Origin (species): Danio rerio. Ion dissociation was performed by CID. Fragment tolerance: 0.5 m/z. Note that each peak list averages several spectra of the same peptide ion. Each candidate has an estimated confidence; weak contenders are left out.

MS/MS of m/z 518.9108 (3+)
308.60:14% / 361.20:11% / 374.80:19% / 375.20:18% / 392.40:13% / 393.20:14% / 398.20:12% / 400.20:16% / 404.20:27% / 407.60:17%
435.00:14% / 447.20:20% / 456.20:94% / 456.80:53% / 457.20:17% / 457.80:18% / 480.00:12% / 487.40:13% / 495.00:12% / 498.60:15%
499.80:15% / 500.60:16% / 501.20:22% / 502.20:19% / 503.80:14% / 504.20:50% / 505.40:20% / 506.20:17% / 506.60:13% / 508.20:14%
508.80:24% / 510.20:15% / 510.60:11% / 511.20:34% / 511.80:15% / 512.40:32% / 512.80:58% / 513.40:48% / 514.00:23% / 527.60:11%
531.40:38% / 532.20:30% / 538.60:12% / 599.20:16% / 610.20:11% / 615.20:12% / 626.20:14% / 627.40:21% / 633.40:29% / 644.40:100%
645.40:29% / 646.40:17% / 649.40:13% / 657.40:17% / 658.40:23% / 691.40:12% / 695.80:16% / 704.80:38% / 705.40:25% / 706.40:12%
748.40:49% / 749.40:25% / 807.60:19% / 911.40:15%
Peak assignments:
504.20	y4
633.40	y5
748.40	y6
374.80	y6^2
911.40	y7
456.20	y7^2
512.80	y8^2
361.20	b3
531.40	b5
644.40	b6
404.20	b7^2
704.80	b12^2
400.20	b4-18
505.40	y4+i
645.40	b6+i
749.40	y6+i
Rank 1: AC[Carbamidomethyl]EGLLYDEPLM[Oxidation]K
Match probability: 0.99
Calculated mass: 1553.7106 Da | Explained intensity: 41% | Cleavages seen: 7 of 12 | Residues the ladder does not order: A1-E3, G4-L5, P10-M12